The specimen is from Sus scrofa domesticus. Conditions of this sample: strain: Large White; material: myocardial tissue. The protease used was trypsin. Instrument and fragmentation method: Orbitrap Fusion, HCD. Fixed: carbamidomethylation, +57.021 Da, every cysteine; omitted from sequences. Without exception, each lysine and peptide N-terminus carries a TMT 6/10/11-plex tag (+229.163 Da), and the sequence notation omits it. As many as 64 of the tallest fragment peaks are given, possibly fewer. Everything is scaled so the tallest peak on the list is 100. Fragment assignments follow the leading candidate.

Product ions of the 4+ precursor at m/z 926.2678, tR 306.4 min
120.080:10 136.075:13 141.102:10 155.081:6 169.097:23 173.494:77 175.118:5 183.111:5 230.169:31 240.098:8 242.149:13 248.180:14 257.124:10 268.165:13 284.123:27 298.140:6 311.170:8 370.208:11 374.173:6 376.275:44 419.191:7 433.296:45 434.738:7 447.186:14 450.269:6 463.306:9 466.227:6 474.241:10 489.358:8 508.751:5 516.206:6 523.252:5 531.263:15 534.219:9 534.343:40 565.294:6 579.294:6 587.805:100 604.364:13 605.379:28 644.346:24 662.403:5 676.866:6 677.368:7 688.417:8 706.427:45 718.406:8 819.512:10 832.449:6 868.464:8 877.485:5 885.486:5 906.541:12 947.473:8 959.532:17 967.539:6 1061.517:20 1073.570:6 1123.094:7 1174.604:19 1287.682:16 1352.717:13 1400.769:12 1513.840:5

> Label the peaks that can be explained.
120.080 Imm-F | 136.075 Imm-Y | 230.169 whole tag | 268.165 internal PAV | 284.123 internal PGE | 370.208 internal LQQ | 376.275 y1 | 433.296 y2 | 447.186 internal PGEY | 534.219 internal PGEYS | 534.343 y3 | 604.364 b3 | 605.379 y4 | 676.866 y11++ | 677.368 y11++ iso1 | 688.417 y5-H2O | 706.427 y5 | 718.406 b4 | 819.512 y6 | 832.449 b5 | 906.541 y7 | 947.473 b6 | 1061.517 b7 | 1174.604 b8 | 1287.682 b9 | 1352.717 y11 | 1400.769 b10 | 1513.840 b11

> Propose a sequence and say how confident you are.
FQVNNDNLLLLQQISLPAVPGEYSITATGK (firm)

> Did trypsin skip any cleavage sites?
No.

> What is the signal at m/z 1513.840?
The ion at m/z 1513.840 is b11, corresponding to the first 11 residues (FQVNNDNLLLL), charge 1+.